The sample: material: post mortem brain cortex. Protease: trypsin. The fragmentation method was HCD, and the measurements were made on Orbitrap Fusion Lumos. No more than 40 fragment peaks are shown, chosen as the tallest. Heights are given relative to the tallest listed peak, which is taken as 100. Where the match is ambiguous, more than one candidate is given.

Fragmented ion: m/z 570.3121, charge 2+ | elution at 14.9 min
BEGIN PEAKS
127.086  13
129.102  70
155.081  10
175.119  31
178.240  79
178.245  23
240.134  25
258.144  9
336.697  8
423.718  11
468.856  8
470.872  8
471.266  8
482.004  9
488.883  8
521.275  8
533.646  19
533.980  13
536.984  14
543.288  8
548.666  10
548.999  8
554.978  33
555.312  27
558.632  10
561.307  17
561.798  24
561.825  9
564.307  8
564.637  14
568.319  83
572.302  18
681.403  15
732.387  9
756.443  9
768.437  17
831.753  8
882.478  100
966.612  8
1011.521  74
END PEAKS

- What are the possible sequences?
  * KEGGSLPPQAR | 99%

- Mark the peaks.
  y1 at 175.119, y4 at 471.266, y5 at 568.319, y6 at 681.403, y7 at 768.437, y9 at 882.478, y10 at 1011.521, b2 at 258.144, b6 at 572.302, b2-H2O at 240.134, precursor-H2O^2+ at 561.307, precursor-NH3^2+ at 561.798

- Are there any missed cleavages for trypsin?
  Missed cleavages: 1; C-terminal to K1.

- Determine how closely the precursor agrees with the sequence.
  The error is +0.2 ppm, given a calculated m/z of 570.3120.